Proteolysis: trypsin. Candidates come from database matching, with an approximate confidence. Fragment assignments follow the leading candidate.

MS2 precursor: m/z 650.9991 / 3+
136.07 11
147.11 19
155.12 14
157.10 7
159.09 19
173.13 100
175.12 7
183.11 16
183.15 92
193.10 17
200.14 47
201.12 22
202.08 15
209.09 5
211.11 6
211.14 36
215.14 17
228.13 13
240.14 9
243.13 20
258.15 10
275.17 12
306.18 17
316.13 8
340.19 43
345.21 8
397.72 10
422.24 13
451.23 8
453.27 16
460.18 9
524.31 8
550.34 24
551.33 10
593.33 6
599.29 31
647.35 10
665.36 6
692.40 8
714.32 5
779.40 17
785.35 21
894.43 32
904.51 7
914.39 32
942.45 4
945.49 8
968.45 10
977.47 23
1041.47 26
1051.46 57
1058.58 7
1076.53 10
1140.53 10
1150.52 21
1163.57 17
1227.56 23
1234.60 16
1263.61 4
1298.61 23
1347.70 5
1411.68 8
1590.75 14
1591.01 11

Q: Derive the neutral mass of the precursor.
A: In daltons, 1949.975, from (m/z − 1.00728) × 3.

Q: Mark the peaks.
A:
mz,ion
173.13,a2
340.19,int(PIE)
894.43,y7
1041.47,y8
550.34,y4
1227.56,y10
1298.61,y11
977.47,y8-CH4SO
201.12,b2
147.11,y1
779.40,y6
1163.57,y10-CH4SO
1234.60,y11-CH4SO
453.27,int(PIEL)
183.11,b2-H2O
422.24,y3
275.17,y2
258.15,y2-NH3
1140.53,y9
647.35,y5-H2O
1076.53,y9-CH4SO
1411.68,y12
524.31,int(PIELA)
665.36,y5
1347.70,y12-CH4SO

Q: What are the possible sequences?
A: TVPIELASVM[+15.9949]DNDKFQK [high, 99%]

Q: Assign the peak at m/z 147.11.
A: m/z 147.11 is due to y1, that is, the last residue (K), charge 1+.

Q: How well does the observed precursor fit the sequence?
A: theoretical_mz=650.9996; error=-0.7 ppm.

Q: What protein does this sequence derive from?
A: CAAX prenyl protease (G4VC95), residues 48 to 64.

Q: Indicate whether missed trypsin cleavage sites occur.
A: 1, C-terminal to K14.